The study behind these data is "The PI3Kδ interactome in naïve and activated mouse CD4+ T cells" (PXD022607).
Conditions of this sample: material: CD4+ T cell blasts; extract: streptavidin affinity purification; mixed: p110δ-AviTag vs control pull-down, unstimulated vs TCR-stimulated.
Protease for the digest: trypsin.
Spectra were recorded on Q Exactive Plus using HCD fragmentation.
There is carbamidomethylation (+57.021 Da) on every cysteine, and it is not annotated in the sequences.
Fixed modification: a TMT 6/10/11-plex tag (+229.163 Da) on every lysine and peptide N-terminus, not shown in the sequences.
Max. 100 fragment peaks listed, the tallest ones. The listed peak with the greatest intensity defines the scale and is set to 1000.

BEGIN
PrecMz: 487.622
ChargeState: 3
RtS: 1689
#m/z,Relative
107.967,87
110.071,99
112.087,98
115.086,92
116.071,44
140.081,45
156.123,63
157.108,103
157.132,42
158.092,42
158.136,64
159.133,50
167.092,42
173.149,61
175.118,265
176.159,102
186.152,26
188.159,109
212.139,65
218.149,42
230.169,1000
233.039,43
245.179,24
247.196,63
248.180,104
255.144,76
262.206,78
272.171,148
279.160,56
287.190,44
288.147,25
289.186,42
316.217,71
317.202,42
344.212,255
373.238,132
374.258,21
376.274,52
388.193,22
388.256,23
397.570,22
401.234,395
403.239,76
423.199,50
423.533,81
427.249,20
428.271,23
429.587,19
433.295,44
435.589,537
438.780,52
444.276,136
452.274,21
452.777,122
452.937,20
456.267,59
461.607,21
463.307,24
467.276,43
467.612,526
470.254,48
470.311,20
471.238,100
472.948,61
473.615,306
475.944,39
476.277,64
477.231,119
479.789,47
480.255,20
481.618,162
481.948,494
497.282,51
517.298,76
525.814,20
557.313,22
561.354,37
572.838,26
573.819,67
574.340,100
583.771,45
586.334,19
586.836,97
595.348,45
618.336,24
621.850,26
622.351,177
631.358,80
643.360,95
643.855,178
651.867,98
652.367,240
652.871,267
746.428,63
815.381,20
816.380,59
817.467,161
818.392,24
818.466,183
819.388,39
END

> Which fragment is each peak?
112.087 → imm. R-NH3
157.108 → y1-H2O+
158.092 → y1-NH3+
175.118 → y1+
230.169 → cleaved tag
255.144 → y2-NH3+
272.171 → y2+
279.160 → y4++
317.202 → b1+
388.256 → b3++
428.271 → y3+
452.777 → b4++
481.618 → prec-H2O+++
481.948 → prec-NH3+++
517.298 → b5++
557.313 → y4+
572.838 → y7++
586.836 → b6-NH3++
595.348 → b6++

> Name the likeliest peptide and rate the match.
1. STKEERPR: 99%